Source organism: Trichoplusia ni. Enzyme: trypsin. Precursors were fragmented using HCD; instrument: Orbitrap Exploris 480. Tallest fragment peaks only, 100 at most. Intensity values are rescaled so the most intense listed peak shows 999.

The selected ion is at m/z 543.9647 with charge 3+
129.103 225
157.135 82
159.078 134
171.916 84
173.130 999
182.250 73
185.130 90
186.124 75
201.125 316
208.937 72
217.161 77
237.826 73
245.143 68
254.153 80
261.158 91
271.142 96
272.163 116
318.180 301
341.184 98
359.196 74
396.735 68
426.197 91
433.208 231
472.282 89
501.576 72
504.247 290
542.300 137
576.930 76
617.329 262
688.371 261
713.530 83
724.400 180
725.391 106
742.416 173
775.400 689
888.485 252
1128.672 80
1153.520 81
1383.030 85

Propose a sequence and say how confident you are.
SLSALGNVISALADGNK 0.98

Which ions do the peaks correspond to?
y1-H2O 129.103; int AL-CO 157.135; int SA 159.078; a2 173.130; int AL 185.130; b2 201.125; int LSA-H2O 254.153; y2 261.158; int GNV 271.142; int LSA 272.163; y3 318.180; b4-H2O 341.184; b4 359.196; y4 433.208; b5 472.282; y5 504.247; y11-H2O++ 542.300; y6 617.329; y7 688.371; b8-H2O 724.400; b8-NH3 725.391; b8 742.416; y8 775.400; y9 888.485

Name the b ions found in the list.
b2, b4, b5 and b8.

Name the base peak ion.
Peak at m/z 173.130, assigned a2: the first 2 residues (SL), charge 1+, minus CO.

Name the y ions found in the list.
y2, y3, y4, y5, y6, y7, y8 and y9.

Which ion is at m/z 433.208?
m/z 433.208: y4, the last 4 residues (DGNK), charge 1+.